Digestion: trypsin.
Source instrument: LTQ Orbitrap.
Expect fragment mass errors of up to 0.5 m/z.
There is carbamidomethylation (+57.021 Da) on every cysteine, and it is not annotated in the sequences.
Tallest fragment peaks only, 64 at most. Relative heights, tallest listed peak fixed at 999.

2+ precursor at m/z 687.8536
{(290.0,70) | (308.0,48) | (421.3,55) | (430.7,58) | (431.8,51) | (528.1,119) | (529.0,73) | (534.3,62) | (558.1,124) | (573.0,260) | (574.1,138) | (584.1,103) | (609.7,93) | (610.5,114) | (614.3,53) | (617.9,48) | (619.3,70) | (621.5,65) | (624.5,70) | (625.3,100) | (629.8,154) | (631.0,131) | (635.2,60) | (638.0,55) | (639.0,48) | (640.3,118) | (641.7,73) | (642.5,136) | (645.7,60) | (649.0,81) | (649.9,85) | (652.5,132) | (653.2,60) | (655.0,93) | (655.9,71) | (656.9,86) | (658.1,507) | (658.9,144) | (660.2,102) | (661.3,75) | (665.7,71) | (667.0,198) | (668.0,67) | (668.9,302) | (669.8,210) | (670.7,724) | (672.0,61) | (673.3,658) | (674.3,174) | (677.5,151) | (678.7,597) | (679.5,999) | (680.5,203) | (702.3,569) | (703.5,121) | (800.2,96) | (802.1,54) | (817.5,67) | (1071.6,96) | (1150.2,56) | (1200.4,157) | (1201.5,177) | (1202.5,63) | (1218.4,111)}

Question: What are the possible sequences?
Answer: HAVLHDQNRER
Confidence in the match: almost certain

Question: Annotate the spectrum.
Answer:
m/z 290.0: b3-18
m/z 308.0: b3
m/z 421.3: b4
m/z 534.3: y8(2+)
m/z 558.1: b5
m/z 619.3: y10(2+)
m/z 655.0: b6-18
m/z 673.3: b6
m/z 674.3: b6 M+1
m/z 678.7: prec-18(2+)
m/z 679.5: prec-17(2+)
m/z 702.3: y5
m/z 703.5: y5 M+1
m/z 800.2: y6-17
m/z 1071.6: b9
m/z 1200.4: b10

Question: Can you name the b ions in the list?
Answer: b3, b4, b5, b6, b9 and b10.

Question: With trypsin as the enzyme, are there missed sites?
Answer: 1, namely after R9.

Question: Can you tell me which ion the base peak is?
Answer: The peak at m/z 679.5 belongs to prec-17(2+), i.e. the whole peptide after loss of ammonia.

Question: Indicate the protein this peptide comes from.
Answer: 2-oxoglutarate dehydrogenase E1 component (sucA, A0A2N4TM23, Ralstonia pickettii), residues 636 to 646 (not unique: other genes encoding it, 2).